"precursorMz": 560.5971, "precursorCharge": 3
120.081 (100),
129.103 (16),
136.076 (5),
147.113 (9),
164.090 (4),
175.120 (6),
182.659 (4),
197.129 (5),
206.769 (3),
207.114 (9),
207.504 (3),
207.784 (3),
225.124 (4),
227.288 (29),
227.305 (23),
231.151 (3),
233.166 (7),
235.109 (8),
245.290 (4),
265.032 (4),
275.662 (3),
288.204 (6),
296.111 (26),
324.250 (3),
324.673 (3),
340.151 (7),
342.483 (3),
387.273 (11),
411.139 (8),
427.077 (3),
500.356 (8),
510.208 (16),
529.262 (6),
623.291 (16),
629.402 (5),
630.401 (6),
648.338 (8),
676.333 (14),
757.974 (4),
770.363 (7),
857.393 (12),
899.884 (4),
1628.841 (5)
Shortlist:
* KIGDDFFSFIVDC[Methylthio]K: very high, 99%
Chemical formula: C77H114N16O22S2
Calculated monoisotopic mass: 1678.7735 Da
Intensity explained: 59%
Cleavages seen: 9 of 13
Precursor neutral mass: 1678.769 Da
Assigned peaks:
- immonium F, 120.08
- y1-H2O, 129.10
- y1, 147.11
- int. FS-CO, 207.11
- int. FS, 235.11
- int. DC[Methylthio], 265.03
- y2, 296.11
- y3, 411.14
- y4, 510.21
- b5, 529.26
- y5, 623.29
- a6, 648.34
- b6, 676.33
- y6, 770.36
- y7, 857.39

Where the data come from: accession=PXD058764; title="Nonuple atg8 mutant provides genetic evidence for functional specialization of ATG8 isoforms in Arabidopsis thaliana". Sample organism: Arabidopsis thaliana. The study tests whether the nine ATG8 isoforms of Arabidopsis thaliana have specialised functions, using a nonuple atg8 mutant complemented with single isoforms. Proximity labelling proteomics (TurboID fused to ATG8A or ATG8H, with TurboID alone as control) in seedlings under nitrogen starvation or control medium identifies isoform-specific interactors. Seedlings in ½ MS or nitrogen-free ½ MS overnight, 50 µM biotin 1 h; streptavidin pull-down, on-bead trypsin digestion; nanoLC C18 120 min gradient, Orbitrap Exploris 480 DDA with FAIMS (CV −45/−60/−75 V). Experimental condition: strain: Col-0; material: seedlings, 7-day-old; extract: streptavidin pull-down of biotinylated proteins, on-bead trypsin digest. Enzyme used for proteolysis: trypsin. Acquisition: HCD on Orbitrap Exploris 480.